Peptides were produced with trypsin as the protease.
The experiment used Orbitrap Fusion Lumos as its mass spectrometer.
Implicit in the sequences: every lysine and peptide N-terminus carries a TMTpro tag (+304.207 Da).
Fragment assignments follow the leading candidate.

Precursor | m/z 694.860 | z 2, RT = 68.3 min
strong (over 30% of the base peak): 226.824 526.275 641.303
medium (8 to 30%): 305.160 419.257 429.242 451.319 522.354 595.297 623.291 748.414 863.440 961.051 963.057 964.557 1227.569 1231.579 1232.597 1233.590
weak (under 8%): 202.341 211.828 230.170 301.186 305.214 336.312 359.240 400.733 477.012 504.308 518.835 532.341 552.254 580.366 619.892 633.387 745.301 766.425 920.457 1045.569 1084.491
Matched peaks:
y4	526.275
y5	641.303
b1	419.257
b2	532.341
b3	633.387
b4	748.414
b5	863.440
b6	920.457
y2-NH3	305.160
tag ion	305.214
Candidate: NLTDN(deam)GFFR
Confidence: secure, 99%
Could also be: none
Mods: deamidation on N5; Calculated monoisotopic mass: 1387.7057 Da; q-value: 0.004; Protein match: Putative ATP-dependent RNA helicase (rhlE, Q6MQX8); Position in protein: 15-23; Protein's organism: Bdellovibrio bacteriovorus; Order not shown by the fragments: F7-R9